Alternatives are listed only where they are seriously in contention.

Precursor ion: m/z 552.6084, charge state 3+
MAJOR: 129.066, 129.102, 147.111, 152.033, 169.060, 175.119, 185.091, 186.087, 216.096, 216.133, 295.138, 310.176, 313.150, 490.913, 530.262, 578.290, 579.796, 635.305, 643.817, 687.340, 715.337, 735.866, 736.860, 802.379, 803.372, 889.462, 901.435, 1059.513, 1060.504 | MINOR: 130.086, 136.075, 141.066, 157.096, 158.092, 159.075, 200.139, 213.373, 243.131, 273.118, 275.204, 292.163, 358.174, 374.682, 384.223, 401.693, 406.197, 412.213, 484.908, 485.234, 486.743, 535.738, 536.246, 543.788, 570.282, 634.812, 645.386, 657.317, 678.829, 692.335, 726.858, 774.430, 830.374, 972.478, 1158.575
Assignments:
175.119 y1+
578.290 y6+
715.337 y7+
358.174 y7++
802.379 y8+
401.693 y8++
901.435 y9+
972.478 y10+
486.743 y10++
1059.513 y11+
530.262 y11++
1158.575 y12+
579.796 y12++
643.817 y13++
687.340 y14++
735.866 y15++
490.913 y15+++
186.087 b2+
634.812 y13-H2O++
635.305 y13-NH3++
678.829 y14-NH3++
726.858 y15-H2O++
169.060 b2-NH3+
1060.504 b11-H2O+
158.092 a2+
141.066 int(SA-H2O)
157.096 int(PS-CO)
159.075 int(SA)
185.091 int(PS)
216.096 int(SQ)
295.138 int(QPS-H2O)
313.150 int(QPS)
570.282 int(PSQVSA)
Assignment: GQPSQVSAVSHGSATSR
Conf.: 70%
Runners-up: GQPSQVSAVSHGSSTAR [20%]
The fragments do not clearly separate these candidates.

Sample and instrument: Organism: Maribacter sp. MAR_2009_72. Sample details: strain: MAR_2009_72 (DSM 29384); material: cells; medium: HaHa_100V with 0.3 g/L casamino acids; treatment: galactose; dose: 2 g/L; time: harvest at OD600 0.25. Proteins were subjected to digestion with trypsin. These are HCD spectra acquired on Q Exactive HF.